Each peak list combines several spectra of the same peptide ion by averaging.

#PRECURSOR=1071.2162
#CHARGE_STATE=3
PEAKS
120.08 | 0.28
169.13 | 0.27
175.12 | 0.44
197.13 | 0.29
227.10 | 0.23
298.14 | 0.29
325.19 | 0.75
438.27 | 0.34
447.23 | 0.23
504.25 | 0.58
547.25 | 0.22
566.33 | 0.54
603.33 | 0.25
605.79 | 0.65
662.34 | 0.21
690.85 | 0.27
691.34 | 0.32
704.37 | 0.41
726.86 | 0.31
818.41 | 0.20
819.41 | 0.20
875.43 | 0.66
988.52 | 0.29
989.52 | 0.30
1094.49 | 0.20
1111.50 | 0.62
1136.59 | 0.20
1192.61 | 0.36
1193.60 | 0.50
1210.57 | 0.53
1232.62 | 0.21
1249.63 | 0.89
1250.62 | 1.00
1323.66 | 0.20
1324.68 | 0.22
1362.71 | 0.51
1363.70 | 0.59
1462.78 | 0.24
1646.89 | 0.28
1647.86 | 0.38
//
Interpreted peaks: 175.12 y1, 447.23 y5, 504.25 y6, 603.33 y7, 704.37 y8, 819.41 y9, 989.52 y11, 1136.59 y12, 1193.60 y13, 1250.62 y14, 1363.70 y15, 1462.78 y16, 1647.86 y19, 197.13 b2, 325.19 b3, 438.27 b4, 566.33 b5, 1111.50 b11, 1210.57 b12, 1323.66 b13, 1232.62 y14-H2O, 1094.49 b11-NH3, 169.13 a2, 120.08 immonium F, 1324.68 b13 13C
Peptide matches: {"PVQIQGGDDSNVIGAIGGAVLGGFLGN(deam)TVGGGTGR": "almost certain"}
Chemical formula: C137H223N41O48
Protein match: Outer membrane lipoprotein SlyB (slyB, P0A905)
Protein positions: 50-84
Species: Escherichia coli
Residues whose order the peaks leave open: P1-V2, G6-N11, G14-I16, G17-A19, L25-G26, G31-G34

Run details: The origin of the sample is Escherichia coli. Fragmentation: HCD.